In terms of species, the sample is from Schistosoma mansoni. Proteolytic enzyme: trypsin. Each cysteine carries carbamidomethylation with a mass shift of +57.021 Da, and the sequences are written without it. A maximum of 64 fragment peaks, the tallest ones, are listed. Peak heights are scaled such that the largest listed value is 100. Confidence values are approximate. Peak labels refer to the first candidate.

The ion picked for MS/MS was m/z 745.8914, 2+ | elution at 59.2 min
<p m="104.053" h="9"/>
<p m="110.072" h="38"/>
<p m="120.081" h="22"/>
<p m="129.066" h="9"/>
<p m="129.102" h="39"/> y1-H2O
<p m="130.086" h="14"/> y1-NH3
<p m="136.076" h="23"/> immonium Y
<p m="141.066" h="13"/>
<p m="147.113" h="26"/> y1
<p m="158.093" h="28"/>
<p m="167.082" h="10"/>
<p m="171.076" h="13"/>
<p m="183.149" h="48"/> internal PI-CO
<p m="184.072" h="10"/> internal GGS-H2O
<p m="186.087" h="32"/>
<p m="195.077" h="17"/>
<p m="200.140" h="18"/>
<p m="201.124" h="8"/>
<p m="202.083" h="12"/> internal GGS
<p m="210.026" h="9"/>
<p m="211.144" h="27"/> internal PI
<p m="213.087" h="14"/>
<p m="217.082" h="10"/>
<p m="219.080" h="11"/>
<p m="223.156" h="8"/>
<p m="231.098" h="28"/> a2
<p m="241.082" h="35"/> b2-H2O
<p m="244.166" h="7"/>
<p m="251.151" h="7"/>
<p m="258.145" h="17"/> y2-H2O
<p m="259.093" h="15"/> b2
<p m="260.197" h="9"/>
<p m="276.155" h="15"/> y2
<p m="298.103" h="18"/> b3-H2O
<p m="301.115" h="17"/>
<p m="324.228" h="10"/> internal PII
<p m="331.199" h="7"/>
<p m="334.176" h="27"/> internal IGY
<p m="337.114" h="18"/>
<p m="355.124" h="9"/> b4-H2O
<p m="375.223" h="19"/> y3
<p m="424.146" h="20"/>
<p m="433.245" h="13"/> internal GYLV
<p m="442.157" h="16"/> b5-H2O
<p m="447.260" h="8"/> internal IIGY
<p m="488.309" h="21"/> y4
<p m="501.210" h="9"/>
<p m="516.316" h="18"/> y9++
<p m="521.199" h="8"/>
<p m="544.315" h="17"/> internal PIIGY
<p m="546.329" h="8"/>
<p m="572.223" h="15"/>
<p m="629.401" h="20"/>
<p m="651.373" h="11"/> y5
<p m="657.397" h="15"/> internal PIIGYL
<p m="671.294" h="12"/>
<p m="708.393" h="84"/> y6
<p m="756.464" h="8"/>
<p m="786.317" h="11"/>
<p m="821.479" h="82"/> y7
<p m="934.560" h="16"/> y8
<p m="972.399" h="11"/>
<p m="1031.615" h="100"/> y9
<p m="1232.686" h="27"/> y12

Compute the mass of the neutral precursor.
Neutral mass = 2 × (m/z − 1.00728) = 1489.768 Da.

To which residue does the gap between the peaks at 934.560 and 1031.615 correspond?
Delta = 97.055; match: proline (P) (residue mass 97.053).

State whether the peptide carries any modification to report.
No modification to report.

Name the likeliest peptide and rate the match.
1) EEGGSPIIGYLVEK (0.99)

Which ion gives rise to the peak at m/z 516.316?
m/z 516.316 is identified as y9++, representing the last 9 residues (PIIGYLVEK), charge 2+.

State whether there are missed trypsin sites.
Zero.